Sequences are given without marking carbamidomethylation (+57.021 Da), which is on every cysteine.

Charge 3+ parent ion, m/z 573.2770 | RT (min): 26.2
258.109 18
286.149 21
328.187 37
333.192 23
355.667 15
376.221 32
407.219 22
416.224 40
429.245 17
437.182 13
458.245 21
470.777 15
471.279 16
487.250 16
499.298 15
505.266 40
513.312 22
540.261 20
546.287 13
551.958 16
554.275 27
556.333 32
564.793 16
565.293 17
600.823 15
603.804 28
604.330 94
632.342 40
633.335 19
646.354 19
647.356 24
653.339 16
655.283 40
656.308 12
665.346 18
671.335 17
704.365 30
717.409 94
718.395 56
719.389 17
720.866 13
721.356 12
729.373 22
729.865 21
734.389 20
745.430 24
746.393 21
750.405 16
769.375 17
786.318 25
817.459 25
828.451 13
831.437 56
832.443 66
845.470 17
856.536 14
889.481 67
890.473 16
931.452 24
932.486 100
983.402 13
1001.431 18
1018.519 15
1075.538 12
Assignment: DPHSFAMSQLVESAAK
Conf.: almost certain
Runners-up: nothing close
Modifications: none; Formula: C74H116N20O25S; Calculated mass: 1716.8141 Da; Error: -2.9 ppm; Backbone bonds with an ion: 8 of 15; Protein: Uncharacterized protein (MXAN_4281, Q1D4G7); Location: 257-272; Organism: Myxococcus xanthus; Stretches of unproven order: D1-S4, F5-A6, S13-K16
Peak annotations: 376.221 y4, 505.266 y5, 604.330 y6, 717.409 y7, 845.470 y8, 932.486 y9, 437.182 b4, 655.283 b6, 786.318 b7, 1001.431 b9, 487.250 y5-H2O, 828.451 y8-NH3, 458.245 y9-NH3(2+), 983.402 b9-H2O

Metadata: The sample material stems from Myxococcus xanthus DK 1622. Experimental condition: strain: DK1622 background; material: cells. Digestion of the proteins employed trypsin. Fragmentation by HCD; spectra measured on Orbitrap Exploris 480.